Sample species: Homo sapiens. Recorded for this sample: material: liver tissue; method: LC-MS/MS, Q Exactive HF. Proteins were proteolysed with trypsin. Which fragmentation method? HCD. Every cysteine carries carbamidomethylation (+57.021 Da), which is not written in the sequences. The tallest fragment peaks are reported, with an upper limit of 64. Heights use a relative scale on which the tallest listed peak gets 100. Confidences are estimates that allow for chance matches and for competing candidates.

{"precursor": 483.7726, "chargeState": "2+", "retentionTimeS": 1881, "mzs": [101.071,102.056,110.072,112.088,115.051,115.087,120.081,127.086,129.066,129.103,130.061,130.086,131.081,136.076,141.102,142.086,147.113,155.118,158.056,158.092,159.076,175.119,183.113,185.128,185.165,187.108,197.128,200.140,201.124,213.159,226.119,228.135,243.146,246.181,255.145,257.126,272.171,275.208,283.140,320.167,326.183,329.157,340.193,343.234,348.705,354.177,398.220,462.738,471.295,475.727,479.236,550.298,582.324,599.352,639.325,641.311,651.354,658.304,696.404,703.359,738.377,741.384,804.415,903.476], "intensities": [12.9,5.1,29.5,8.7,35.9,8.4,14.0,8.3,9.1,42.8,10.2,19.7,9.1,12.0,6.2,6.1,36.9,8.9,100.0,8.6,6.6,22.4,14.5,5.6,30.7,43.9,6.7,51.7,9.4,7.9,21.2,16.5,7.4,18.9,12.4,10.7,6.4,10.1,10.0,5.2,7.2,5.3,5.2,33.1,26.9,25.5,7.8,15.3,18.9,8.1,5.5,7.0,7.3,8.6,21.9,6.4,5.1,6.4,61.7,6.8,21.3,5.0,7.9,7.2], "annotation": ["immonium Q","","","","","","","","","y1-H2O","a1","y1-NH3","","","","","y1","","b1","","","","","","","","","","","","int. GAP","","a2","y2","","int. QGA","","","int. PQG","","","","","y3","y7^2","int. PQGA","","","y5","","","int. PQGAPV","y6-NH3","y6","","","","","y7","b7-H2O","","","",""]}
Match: [Carbamyl]-NIPQGAPVK
Chance of being right: 99%
Elemental formula: C42H71N13O13; Explained intensity: 47%; Protein: NAD(P) transhydrogenase, mitochondrial (NNT, Q13423); Observed mass: 965.531 Da; Order taken from the database: G5-A6